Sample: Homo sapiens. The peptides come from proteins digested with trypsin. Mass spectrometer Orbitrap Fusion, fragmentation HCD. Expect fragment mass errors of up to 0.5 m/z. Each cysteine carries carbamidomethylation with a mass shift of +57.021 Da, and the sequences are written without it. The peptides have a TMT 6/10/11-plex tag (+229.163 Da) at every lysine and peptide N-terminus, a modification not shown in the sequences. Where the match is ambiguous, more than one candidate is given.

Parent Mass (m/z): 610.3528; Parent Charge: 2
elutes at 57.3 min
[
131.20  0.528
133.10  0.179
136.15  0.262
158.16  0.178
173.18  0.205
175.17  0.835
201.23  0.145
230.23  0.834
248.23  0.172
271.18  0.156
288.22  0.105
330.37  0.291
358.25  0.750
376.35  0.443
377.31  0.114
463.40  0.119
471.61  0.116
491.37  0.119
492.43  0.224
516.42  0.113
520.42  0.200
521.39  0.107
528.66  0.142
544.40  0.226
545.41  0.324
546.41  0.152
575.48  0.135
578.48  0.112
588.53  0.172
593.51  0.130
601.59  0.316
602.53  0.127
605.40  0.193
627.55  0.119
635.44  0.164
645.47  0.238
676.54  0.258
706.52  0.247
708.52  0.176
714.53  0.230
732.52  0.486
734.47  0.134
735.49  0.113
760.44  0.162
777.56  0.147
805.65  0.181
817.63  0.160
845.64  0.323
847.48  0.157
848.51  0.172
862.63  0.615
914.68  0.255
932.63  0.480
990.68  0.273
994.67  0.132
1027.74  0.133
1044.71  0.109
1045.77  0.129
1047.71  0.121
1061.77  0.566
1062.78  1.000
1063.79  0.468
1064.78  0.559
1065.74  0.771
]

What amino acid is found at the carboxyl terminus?
Arginine, symbol R.

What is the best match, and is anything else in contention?
#1 QWTSLSLR | confident

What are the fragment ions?
y1 175.17; y2 288.22; a1 330.37; b1 358.25; a2 516.42; b2 544.40; y5 575.48; prec-H2O++ 601.59; b3-H2O 627.55; b3 645.47; y6 676.54; b4-H2O 714.53; b4 732.52; a5 817.63; b5 845.64; y7 862.63; b6-H2O 914.68; b6 932.63; b7-H2O 1027.74; b7 1045.77

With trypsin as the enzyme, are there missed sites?
The peptide contains none.

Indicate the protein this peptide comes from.
LIM domain and actin-binding protein 1 (LIMA1, Q9UHB6), residues 10 to 17.

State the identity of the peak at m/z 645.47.
The identity of the m/z 645.47 peak is b3: the first 3 residues (QWT), charge 1+.

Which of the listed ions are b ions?
b1, b2, b3, b4, b5, b6 and b7.